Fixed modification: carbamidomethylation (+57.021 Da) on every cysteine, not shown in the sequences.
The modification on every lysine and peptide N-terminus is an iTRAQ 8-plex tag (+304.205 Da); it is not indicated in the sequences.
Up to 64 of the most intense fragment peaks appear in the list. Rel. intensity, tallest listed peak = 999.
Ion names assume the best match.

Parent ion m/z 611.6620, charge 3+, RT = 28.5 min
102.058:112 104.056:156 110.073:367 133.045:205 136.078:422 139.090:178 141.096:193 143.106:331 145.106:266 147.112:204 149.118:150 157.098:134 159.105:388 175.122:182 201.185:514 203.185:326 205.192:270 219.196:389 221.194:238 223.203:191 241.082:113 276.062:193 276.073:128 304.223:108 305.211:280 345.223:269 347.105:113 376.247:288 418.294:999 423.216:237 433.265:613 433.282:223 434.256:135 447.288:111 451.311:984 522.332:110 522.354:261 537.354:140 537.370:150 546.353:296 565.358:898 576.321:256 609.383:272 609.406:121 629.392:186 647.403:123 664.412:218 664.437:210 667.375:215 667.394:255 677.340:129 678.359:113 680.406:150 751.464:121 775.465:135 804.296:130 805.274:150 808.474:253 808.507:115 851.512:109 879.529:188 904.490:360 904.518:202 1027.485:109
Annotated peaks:
451.311 → y1
667.394 → y3
433.265 → b1
546.353 → b2
647.403 → b3
775.465 → b4
904.518 → b5
629.392 → b3-H2O
305.211 → cleaved tag
Peptide matches:
  QLTQEMMSEK (strong, 90%)
Theoretical neutral mass: 1831.9633 Da
Precursor error: +0.5 ppm
Backbone bonds with an ion: 7 of 9
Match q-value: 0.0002
Protein's organism: Felis catus
Stretches of unproven order: S8-E9
Probably mixed in: LFVSGACDASAK (3+, m/z 612.00): y2 522.354, y3 609.383, b3 664.437, b4 751.464, b6 879.529

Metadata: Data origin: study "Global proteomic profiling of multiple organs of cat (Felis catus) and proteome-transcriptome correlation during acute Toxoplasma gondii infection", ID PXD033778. Sample species: Felis catus. Sample details: time: 7 days post-infection. Proteolysis was carried out with trypsin. Instrument = TripleTOF 5600.